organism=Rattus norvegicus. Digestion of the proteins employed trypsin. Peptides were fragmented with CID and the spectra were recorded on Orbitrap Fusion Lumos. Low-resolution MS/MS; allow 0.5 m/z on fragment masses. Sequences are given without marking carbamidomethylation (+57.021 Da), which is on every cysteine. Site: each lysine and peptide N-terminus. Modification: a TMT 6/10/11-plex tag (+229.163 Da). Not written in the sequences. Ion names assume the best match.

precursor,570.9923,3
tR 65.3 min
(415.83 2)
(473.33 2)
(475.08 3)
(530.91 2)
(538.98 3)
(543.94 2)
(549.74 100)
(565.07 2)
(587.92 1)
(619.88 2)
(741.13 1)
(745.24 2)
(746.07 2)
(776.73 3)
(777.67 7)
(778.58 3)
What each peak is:
- 415.83: y(3)++
- 565.07: prec-H2O+++
Interpretation: SM(ox)SSNEKPK [highly likely]
Modified residues: oxidation on M2; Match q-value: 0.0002; Taxon: Rattus norvegicus; Observed mass: 1709.955 Da; Residues whose order the peaks leave open: S1-E6, K7-K9